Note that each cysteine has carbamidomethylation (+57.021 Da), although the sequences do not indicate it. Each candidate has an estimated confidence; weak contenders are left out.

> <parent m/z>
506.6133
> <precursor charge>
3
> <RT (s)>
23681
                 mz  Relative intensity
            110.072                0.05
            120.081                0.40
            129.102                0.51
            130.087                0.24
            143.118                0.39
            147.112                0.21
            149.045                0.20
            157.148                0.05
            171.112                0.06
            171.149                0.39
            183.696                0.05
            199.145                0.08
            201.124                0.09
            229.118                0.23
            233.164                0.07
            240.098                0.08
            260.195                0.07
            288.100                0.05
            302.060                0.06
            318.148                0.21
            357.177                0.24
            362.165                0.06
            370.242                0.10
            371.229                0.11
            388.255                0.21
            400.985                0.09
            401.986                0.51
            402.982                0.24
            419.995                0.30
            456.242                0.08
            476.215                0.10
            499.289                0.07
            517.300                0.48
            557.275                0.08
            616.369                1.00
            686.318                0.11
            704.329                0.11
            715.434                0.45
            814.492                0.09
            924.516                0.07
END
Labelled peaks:
616.369	y5
129.102	y1-H2O
517.300	y4
715.434	y6
143.118	a2
171.149	VV-CO internal
130.087	y1-NH3
357.177	VEQ internal
229.118	VE internal
388.255	y3
147.112	y1
318.148	b3
371.229	y3-NH3
704.329	b7
686.318	b7-H2O
370.242	y3-H2O
476.215	b5
201.124	VE-CO internal
814.492	y7
199.145	VV internal
456.242	VVEQ internal
557.275	b6-H2O
260.195	y2
499.289	y4-H2O
171.112	b2
Possible identities:
1. GIM(ox)SAVEVVVEQLK 0.99
Mods: oxidation on M3
Formula: C66H116N16O22S
Explained intensity: 71%
Cleavages seen: 10 of 13
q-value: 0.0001
Protein match: Heat shock protein 60 (TRIADDRAFT_54071, B3RR11)
Protein positions: 144-157
Observed mass: 1516.818 Da
Residues the ladder does not order: G1-I2, S4-A5, V6-E7

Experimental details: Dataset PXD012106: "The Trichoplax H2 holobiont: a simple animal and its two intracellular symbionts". Origin (species): Trichoplax sp. H2. Sample conditions: material: whole animals. Proteolysis: trypsin. The mass spectrometer used was Q Exactive, with HCD as the fragmentation method.